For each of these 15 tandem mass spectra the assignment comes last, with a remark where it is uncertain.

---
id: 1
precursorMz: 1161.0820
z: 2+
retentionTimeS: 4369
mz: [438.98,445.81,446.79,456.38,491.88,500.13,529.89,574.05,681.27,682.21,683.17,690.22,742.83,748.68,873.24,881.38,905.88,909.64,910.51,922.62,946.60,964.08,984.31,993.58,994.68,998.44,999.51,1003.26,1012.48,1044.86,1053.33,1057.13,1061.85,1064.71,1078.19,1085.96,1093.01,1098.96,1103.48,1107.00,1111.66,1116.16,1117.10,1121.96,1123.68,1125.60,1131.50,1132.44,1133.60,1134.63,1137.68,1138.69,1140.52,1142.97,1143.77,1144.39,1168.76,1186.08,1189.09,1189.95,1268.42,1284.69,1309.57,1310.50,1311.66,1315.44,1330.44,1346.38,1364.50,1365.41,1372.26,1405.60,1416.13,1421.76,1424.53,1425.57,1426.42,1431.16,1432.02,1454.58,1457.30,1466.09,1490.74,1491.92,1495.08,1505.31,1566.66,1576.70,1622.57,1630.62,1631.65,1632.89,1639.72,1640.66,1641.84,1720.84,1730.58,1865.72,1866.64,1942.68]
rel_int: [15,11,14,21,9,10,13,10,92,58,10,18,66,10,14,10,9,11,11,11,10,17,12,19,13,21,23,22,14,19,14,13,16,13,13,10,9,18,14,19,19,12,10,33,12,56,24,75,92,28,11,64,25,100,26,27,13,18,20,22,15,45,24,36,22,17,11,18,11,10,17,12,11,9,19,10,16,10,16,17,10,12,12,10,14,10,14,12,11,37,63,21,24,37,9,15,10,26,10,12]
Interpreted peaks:
mz,ion
456.38,y4
681.27,y7
998.44,y10
1111.66,y11
1309.57,y13
1424.53,y14
1630.62,y16
690.22,b7
1639.72,b16
1425.57,y14 iso1
Candidate: VVAYSAVGC(+45.99)DPTIM(+15.99)GIGPAPAIR picked at isotope +1
Estimated confidence: 0.50
Competing matches: something unlisted, 0.50

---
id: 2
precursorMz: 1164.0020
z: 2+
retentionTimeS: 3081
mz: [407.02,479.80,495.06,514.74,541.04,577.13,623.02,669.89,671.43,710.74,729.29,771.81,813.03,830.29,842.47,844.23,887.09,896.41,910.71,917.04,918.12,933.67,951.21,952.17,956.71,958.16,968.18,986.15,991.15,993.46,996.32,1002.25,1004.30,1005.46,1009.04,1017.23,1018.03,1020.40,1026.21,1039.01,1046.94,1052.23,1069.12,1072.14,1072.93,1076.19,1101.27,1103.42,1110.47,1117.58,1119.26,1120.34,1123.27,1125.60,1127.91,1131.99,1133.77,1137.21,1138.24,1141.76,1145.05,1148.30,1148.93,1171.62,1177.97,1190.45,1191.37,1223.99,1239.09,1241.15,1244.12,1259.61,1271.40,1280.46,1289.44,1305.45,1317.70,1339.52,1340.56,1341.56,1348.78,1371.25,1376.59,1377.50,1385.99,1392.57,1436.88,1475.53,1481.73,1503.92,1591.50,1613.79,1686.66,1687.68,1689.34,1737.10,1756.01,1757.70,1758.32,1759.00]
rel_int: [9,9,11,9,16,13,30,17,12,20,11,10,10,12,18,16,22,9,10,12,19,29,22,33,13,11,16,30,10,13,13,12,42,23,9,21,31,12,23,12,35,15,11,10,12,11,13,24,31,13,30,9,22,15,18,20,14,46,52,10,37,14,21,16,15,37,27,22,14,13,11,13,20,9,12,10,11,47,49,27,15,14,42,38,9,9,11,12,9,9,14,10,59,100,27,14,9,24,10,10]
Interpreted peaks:
mz,ion
729.29,y8
1004.30,y11
1103.42,y12
1190.45,y13
1289.44,y14
1376.59,y15
1475.53,y16
1686.66,y18
1757.70,y19
1046.94,y22++
951.21,b9
1137.21,b11
623.02,b6-H2O
1119.26,b11-H2O
1305.45,b13-H2O
1005.46,y11 iso1
1191.37,y13 iso1
1377.50,y15 iso1
Candidate: M(+15.99)SGEC(+45.99)APNVSVSVSTSHTTISGGG
Estimated confidence: 0.99
Competing matches: none close

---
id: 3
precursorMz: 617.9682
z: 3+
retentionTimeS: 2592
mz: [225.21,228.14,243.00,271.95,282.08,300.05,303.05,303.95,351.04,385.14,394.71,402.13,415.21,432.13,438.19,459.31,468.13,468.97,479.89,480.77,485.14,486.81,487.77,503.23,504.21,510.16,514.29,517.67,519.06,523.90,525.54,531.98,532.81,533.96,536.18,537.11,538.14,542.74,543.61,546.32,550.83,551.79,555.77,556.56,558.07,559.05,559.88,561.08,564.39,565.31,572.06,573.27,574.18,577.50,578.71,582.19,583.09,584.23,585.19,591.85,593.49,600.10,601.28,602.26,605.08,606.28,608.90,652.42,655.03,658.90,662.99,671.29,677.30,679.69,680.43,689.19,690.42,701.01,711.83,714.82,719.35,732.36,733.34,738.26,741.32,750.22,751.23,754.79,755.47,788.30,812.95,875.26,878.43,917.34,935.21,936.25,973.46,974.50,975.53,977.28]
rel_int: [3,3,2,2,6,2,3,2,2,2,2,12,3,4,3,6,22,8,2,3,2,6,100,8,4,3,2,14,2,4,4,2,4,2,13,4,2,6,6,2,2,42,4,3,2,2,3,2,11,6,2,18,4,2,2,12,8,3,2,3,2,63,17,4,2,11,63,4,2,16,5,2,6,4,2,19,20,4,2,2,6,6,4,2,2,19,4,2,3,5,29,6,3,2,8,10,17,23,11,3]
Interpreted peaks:
mz,ion
432.13,y3
503.23,y4
689.19,y6
974.50,y9
487.77,y9++
551.79,y10++
658.90,y12++
504.21,y4 iso1
Candidate: KQC(+45.99)QTLQVSVADAEQR picked at isotope +2
Estimated confidence: 0.95
Competing matches: none close

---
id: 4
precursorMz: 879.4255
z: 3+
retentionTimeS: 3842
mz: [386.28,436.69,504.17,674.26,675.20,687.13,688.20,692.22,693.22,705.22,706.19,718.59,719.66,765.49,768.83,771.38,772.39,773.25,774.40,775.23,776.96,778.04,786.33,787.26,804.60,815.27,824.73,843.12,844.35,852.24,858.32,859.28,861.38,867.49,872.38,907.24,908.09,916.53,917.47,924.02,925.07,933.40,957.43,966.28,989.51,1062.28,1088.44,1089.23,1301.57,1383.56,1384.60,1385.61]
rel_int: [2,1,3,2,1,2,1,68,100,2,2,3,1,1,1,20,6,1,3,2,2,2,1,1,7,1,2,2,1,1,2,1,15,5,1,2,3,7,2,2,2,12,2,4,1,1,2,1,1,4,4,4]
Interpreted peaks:
mz,ion
504.17,y4
771.38,y7
774.40,y14++
916.53,y17++
705.22,b6
861.38,b8
1088.44,b10
1301.57,b12
933.40,b17++
772.39,y7 iso1
Candidate: EFSNQVVGQVNVEM(+15.99)DATPGIDLTR picked at isotope +1
Estimated confidence: 0.85
Competing matches: something unlisted, 0.15

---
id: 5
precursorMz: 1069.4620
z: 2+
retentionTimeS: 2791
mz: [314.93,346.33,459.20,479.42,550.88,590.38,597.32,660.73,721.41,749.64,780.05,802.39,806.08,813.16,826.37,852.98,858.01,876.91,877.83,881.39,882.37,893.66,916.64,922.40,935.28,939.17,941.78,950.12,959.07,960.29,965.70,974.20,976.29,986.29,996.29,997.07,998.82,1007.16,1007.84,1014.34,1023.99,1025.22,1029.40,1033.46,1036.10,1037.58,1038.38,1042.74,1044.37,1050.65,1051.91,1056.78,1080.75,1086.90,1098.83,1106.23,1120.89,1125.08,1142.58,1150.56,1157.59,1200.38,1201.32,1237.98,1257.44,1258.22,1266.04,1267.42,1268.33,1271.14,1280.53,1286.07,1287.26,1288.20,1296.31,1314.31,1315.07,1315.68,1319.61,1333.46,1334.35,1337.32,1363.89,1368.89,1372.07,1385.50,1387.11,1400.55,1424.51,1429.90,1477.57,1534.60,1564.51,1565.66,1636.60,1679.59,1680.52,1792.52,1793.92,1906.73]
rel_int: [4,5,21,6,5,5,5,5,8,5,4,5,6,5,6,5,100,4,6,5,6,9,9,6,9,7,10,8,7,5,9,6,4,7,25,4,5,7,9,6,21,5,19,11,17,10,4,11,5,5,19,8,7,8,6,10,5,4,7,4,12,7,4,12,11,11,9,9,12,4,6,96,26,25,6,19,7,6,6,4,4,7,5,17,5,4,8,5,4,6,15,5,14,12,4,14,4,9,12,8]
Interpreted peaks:
mz,ion
459.20,y5
882.37,y9
996.29,y11
1200.38,y13
1257.44,y14
1477.57,y16
1564.51,y17
881.39,b9
1142.58,b12
1400.55,b16
1679.59,b18
1906.73,b21
1534.60,b17-NH3
1201.32,y13 iso1
1565.66,y17 iso1
1680.52,b18 iso1
Candidate: LQSSSASYGGGFGGGSC(+47.98)QLGGGR
Estimated confidence: 0.85
Competing matches: something unlisted, 0.15

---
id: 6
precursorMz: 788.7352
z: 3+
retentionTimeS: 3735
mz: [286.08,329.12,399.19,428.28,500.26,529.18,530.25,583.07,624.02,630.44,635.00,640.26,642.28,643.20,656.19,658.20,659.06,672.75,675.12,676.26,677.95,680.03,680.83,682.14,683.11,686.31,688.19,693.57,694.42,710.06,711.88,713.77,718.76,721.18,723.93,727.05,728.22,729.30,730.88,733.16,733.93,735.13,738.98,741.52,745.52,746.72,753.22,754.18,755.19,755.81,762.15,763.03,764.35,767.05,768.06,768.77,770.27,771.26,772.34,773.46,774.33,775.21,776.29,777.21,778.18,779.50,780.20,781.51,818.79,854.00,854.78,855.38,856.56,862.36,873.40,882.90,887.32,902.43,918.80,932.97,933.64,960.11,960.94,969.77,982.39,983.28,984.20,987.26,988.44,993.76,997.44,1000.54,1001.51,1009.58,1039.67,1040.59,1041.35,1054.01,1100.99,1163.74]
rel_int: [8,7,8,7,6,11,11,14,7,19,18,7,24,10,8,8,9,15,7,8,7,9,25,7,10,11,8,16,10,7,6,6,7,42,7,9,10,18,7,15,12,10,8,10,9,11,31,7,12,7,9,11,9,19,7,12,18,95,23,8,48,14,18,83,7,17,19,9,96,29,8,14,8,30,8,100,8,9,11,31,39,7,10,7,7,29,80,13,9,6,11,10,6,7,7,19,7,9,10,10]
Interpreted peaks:
mz,ion
774.33,y7
873.40,y8
683.11,y12++
997.44,y18++
686.31,b6
887.32,b8
1000.54,b9
1163.74,b10
982.39,b9-H2O
775.21,y7 iso1
Candidate: LQESEVNSIYTLNVN(+0.98)GQEVVK
Estimated confidence: 0.55
Competing matches: something unlisted, 0.45

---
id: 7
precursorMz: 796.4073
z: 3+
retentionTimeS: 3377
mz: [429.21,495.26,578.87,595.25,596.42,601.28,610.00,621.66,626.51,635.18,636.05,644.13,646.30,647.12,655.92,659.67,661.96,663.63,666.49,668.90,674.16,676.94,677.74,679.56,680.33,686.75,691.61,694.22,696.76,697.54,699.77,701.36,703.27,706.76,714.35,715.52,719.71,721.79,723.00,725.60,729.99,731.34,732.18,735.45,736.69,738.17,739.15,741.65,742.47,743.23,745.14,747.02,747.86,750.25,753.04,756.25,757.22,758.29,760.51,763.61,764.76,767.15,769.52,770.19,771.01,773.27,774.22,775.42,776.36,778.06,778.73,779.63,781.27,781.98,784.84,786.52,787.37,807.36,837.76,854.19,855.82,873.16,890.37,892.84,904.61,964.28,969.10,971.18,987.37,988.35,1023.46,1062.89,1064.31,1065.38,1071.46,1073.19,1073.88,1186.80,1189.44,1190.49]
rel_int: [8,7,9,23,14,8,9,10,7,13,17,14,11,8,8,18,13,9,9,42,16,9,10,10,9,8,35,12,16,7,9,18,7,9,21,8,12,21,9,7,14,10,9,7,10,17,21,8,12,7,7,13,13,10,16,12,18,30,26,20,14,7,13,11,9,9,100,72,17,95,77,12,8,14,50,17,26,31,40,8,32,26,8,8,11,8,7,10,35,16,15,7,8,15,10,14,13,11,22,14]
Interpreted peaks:
mz,ion
774.22,y7
873.16,y8
987.37,y9
1023.46,b9
758.29,b13++
807.36,b14++
1071.46,b19++
855.82,b15-H2O++
644.13,b11++ or y17+++
988.35,y9 iso1
Candidate: LQESEVHSIYTLNVN(+0.98)GQEVVK
Estimated confidence: 0.90
Competing matches: LQESEVHSIYTLNVNGQ(+0.98)EVVK, 0.05

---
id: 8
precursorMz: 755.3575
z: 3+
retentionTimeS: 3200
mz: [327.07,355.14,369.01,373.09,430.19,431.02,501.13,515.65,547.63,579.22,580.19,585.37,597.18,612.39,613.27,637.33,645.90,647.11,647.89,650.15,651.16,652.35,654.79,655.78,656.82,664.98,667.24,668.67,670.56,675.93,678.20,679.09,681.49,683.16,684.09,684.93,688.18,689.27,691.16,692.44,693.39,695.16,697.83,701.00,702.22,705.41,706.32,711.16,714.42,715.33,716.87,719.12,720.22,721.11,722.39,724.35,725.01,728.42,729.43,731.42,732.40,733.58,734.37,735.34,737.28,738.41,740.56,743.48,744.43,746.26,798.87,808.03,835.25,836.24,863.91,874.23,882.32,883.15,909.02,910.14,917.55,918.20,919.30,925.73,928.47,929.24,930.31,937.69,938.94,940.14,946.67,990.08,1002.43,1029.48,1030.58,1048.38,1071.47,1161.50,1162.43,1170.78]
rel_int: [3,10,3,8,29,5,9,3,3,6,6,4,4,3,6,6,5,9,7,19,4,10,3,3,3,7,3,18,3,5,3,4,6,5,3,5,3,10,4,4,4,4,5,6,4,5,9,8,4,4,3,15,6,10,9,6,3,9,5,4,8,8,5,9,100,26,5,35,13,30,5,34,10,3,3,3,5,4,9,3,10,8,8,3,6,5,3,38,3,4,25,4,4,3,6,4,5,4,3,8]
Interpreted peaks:
mz,ion
430.19,y4
501.13,y5
650.15,y6
721.11,y7
835.25,y8
547.63,y11++
597.18,y12++
647.11,y13++
946.67,y19++
373.09,b4
1071.47,b11
808.03,b17++
355.14,b4-H2O
706.32,b15-H2O++
909.02,b19-H2O++
918.20,y9-H2O or b19++
431.02,y4 iso1
651.16,y6 iso1
836.24,y8 iso1
Candidate: VSSVPSNSN(+0.98)VVVGTTNAC(+45.99)APSAR
Estimated confidence: 0.50
Competing matches: VSSVPSN(+0.98)SNVVVGTTNAC(+45.99)APSAR, 0.35; something unlisted, 0.15

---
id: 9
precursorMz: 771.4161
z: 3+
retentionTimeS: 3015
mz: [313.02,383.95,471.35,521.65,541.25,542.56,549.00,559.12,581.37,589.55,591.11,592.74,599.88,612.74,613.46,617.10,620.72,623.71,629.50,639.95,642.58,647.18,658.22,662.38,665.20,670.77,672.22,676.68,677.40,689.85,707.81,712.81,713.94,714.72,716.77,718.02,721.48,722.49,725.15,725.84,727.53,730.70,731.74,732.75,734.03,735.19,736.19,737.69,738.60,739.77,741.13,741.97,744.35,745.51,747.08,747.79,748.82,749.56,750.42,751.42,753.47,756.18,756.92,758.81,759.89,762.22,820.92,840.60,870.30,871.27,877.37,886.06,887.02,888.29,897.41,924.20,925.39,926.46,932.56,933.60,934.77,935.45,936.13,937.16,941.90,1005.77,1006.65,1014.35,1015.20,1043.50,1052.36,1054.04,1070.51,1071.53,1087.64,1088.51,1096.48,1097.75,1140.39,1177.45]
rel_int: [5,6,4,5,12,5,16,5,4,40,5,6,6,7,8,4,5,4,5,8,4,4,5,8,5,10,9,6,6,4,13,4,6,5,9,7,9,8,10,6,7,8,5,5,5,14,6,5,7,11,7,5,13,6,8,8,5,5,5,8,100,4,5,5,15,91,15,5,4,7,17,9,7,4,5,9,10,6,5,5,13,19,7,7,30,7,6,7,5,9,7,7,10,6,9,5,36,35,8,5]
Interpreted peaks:
mz,ion
541.25,y5
1096.48,y10
549.00,y10++
820.92,y15++
941.90,y17++
559.12,b5
672.22,b6
888.29,b8
935.45,b17++
877.37,y16++ or b16-H2O++
1070.51,y19++ or b10-H2O
Candidate: TAEKEITN(+0.98)SLKPEEAEPLLAK
Estimated confidence: 0.85
Competing matches: TAEKEITNSLKPEEAEPLLAK picked at isotope +1, 0.05

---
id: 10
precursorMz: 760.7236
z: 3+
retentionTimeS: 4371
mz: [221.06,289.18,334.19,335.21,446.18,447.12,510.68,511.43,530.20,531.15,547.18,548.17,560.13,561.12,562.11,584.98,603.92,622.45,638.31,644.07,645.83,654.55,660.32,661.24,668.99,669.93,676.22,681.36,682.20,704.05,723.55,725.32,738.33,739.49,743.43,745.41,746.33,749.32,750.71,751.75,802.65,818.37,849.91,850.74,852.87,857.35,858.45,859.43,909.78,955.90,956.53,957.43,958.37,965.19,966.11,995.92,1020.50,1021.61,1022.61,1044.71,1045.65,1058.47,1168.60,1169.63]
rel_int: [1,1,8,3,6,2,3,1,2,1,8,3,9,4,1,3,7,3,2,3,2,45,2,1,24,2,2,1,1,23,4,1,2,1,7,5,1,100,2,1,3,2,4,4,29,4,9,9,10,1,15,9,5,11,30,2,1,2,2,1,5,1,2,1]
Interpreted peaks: no assignments
Candidate: unassigned

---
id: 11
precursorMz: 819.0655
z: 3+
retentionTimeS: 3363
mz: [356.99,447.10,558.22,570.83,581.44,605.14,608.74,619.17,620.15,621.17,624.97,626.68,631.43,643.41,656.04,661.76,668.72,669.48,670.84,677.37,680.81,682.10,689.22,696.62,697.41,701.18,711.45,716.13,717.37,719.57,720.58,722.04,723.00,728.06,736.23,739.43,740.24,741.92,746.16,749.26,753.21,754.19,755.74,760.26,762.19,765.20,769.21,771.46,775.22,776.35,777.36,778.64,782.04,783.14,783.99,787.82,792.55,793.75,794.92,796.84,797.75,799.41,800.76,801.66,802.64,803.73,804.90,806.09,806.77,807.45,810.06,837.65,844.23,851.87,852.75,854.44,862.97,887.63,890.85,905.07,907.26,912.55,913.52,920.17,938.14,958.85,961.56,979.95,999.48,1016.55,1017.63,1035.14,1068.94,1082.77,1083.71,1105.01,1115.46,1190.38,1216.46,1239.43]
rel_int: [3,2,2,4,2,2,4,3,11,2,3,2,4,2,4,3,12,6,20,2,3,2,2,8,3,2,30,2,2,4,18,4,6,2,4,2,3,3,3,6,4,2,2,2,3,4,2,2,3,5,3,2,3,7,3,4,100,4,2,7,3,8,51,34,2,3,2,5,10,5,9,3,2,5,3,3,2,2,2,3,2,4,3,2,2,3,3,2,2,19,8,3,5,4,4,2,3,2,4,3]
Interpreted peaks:
mz,ion
631.43,y6
1016.55,y10
620.15,b11++
670.84,b12++
720.58,b13++
806.77,b15++
711.45,b13-H2O++
1017.63,y10 iso1
Candidate: RVPAGYAM(+15.99)EC(+45.99)VTVN(+0.98)GNVALQTAK
Estimated confidence: 0.55
Competing matches: RVPAGYAM(+15.99)EC(+45.99)VTVNGN(+0.98)VALQTAK, 0.20; RVP(+15.99)AGYAMEC(+45.99)VTVN(+0.98)GNVALQTAK, 0.10; something unlisted, 0.15

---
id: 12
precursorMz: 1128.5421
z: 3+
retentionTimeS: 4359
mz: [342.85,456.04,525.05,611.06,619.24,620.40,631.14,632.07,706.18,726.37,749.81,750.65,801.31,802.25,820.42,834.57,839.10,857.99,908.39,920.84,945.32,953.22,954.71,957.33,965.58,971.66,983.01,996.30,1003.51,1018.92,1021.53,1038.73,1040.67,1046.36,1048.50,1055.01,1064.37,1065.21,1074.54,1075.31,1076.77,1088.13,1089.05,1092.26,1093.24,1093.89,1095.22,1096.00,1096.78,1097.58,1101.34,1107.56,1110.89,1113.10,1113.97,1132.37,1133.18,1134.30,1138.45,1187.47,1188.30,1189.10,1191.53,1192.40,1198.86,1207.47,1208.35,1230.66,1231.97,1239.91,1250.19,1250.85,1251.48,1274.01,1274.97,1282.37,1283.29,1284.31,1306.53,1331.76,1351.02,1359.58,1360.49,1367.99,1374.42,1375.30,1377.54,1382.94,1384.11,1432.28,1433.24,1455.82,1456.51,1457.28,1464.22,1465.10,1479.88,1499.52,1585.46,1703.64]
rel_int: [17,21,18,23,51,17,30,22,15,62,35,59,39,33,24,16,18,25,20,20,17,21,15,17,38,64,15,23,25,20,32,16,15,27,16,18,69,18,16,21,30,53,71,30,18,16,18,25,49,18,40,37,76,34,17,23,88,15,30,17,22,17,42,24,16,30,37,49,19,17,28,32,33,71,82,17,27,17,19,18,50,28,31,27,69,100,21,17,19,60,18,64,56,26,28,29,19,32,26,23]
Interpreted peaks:
mz,ion
1088.13,y21++
1187.47,y23++
1230.66,y24++
1274.01,y25++
1374.42,y27++
1455.82,y28++
1092.26,b22++
619.24,b6-H2O
820.42,b8-NH3
983.01,b20-H2O++
1377.54,b27++ or b14-H2O
620.40,b6-H2O iso1
Candidate: Q(+0.98)SSGLYSLSSVVSVTSSSQPVTC(+45.99)NVAHPATNTK
Estimated confidence: 0.65
Competing matches: something unlisted, 0.35

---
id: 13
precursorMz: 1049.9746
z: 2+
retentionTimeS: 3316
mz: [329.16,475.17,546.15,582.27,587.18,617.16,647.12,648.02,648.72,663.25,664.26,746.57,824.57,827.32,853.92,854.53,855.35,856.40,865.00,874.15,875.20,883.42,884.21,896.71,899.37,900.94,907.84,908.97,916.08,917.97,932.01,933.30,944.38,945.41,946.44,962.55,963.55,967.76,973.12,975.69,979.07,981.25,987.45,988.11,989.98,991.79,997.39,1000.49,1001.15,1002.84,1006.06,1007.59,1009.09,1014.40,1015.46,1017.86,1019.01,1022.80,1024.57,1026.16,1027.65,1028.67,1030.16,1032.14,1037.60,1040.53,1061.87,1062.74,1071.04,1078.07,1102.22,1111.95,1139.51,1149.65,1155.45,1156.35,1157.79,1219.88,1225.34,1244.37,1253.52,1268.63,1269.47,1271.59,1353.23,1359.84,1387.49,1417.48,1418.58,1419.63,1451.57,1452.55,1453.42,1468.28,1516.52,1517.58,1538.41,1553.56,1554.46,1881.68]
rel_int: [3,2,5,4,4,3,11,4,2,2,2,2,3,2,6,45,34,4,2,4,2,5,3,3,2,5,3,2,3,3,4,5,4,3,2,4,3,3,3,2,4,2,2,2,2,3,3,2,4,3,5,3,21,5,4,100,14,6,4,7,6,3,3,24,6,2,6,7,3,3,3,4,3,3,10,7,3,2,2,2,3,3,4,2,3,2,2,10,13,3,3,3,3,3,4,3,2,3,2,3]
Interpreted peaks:
mz,ion
475.17,y4
546.15,y5
647.12,y6
883.42,y8
997.39,y9
1155.45,y11
1268.63,y12
1417.48,y13
1516.52,y14
582.27,b5
1451.57,b13
329.16,y3-H2O
663.25,b6-H2O
648.02,y6 iso1
1156.35,y11 iso1
1517.58,y14 iso1
Candidate: SFAM(+15.99)EVC(+45.99)LTGNHVTAQEAK picked at isotope +1
Estimated confidence: 0.90
Competing matches: none close

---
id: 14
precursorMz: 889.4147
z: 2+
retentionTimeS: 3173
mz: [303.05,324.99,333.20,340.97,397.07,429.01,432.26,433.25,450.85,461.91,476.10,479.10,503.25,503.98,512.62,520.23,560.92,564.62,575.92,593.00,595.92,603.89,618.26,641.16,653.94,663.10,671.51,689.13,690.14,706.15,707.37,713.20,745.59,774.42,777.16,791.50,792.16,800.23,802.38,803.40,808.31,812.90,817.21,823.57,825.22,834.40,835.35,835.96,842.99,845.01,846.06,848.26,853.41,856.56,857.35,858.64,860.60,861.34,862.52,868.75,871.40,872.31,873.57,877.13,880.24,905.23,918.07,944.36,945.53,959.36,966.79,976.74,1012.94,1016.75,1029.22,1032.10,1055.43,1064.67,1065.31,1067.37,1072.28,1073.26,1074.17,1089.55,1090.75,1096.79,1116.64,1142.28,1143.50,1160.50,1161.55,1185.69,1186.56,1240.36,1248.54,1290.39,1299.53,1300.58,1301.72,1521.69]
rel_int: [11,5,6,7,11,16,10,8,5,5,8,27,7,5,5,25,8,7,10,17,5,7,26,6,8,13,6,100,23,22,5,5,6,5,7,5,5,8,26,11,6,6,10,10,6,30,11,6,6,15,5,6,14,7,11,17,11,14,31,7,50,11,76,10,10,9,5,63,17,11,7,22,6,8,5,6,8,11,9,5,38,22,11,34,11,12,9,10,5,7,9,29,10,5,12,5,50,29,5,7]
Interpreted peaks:
mz,ion
303.05,y2
432.26,y3
503.25,y4
618.26,y5
689.13,y6
802.38,y7
873.57,y8
944.36,y9
1072.28,y10
1185.69,y11
593.00,b5
706.15,b6
834.40,b7
905.23,b8
1089.55,b10
1160.50,b11
1055.43,y10-NH3
817.21,b7-NH3
959.36,b9-NH3
880.24,prec-H2O++
690.14,y6 iso1
803.40,y7 iso1
835.35,b7 iso1
945.53,y9 iso1
1073.26,y10 iso1
1090.75,b10 iso1
1186.56,y11 iso1
Candidate: KQ(+0.98)C(+45.99)AN(+0.98)LQAAIADAEQR
Estimated confidence: 0.98
Competing matches: none close

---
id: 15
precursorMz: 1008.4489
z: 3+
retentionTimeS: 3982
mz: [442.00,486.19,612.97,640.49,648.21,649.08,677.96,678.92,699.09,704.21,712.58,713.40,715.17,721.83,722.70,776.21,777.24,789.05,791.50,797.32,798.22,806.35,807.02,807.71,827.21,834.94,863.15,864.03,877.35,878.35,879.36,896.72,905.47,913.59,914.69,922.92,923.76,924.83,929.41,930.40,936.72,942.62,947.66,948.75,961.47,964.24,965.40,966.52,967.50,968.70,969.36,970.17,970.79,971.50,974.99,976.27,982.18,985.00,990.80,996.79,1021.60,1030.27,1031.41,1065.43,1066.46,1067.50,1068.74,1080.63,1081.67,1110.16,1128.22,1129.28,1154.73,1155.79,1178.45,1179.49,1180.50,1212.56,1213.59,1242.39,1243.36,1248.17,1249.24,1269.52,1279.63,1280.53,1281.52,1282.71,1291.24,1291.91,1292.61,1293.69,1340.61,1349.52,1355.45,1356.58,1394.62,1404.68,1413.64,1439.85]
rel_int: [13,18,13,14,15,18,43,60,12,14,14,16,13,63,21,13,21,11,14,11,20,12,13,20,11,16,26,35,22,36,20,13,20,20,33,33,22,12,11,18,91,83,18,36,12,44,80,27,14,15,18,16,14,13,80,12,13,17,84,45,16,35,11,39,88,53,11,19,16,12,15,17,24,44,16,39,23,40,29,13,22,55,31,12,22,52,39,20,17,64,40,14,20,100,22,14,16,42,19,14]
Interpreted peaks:
mz,ion
486.19,y4
777.24,y6
878.35,y7
965.40,y8
1066.46,y9
1179.49,y10
1280.53,y11
791.50,y14++
834.94,y15++
948.75,y17++
1080.63,y19++
1212.56,y21++
1248.17,y22++
1291.91,y23++
1349.52,y24++
942.62,y25+++
974.99,y26+++
715.17,b7
1242.39,b11
1355.45,b12
721.83,b13++
922.92,b17++
1269.52,b23++
1030.27,y18++ or b19++
879.36,y7 iso1
966.52,y8 iso1
1067.50,y9 iso1
1180.50,y10 iso1
1281.52,y11 iso1
1356.58,b12 iso1
Candidate: TPQN(+0.98)SADC(+45.99)TYNLSSTLTLTSTQYN(+0.98)SHK
Estimated confidence: 0.50
Competing matches: TPQ(+0.98)NSADC(+45.99)TYNLSSTLTLTSTQYN(+0.98)SHK, 0.20; TPQN(+0.98)SADC(+45.99)TYNLSSTLTLTSTQ(+0.98)YNSHK, 0.15; TPQ(+0.98)NSADC(+45.99)TYNLSSTLTLTSTQ(+0.98)YNSHK, 0.05

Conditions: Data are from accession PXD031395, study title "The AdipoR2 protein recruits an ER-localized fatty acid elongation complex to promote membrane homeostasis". The study's record names Caenorhabditis elegans and Homo sapiens. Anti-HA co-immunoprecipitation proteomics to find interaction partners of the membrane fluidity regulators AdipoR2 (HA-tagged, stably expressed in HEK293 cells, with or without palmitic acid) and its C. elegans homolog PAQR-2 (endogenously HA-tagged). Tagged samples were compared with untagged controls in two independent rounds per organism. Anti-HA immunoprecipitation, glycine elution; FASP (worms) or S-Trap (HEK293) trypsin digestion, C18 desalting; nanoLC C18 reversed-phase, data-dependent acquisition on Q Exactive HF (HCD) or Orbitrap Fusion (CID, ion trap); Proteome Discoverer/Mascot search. Experimental condition: material: whole worms; extract: anti-HA immunoprecipitate; method: Orbitrap Fusion, CID ion trap. Peptides were produced with trypsin as the protease. Fragmentation technique: CID. Low-resolution MS/MS; allow 0.5 m/z on fragment masses.